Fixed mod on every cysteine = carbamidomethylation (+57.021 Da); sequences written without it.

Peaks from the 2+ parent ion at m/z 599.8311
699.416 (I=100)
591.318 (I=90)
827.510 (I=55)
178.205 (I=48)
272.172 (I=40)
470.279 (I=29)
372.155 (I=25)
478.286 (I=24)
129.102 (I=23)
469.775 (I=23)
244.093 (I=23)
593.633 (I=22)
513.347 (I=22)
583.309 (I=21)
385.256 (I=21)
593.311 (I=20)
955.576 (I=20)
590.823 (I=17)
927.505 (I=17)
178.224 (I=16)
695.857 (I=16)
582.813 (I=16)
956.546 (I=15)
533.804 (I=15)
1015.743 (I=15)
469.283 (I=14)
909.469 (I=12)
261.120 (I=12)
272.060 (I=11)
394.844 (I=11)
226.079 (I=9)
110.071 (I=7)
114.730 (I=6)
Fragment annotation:
| m/z | ion |
|---|---|
| 272.172 | y2+ |
| 385.256 | y3+ |
| 513.347 | y4+ |
| 699.416 | y6+ |
| 827.510 | y7+ |
| 955.576 | y8+ |
| 478.286 | y8++ |
| 244.093 | b2+ |
| 372.155 | b3+ |
| 927.505 | b8+ |
| 469.283 | y8-H2O++ |
| 469.775 | y8-NH3++ |
| 533.804 | y9-H2O++ |
| 226.079 | b2-H2O+ |
| 909.469 | b8-H2O+ |
| 590.823 | precursor-H2O++ |
| 591.318 | precursor-NH3++ |
Suggested sequence: NEQKGEKIPR, probability 99%
Chemical formula: C50H87N17O17
Mass error: +0.9 ppm
Intensity explained: 65%
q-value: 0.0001
Precursor neutral mass: 1197.648 Da

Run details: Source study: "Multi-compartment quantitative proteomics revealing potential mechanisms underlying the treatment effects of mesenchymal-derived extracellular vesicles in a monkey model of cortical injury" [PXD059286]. The sample was taken from Macaca mulatta. Recorded for this sample: material: depleted plasma; health: cortical injury of primary motor cortex; time: 14 days after injury (before second infusion). Digestion enzyme: trypsin. The peptide ions were fragmented by HCD; the mass spectrometer was Orbitrap Fusion Lumos.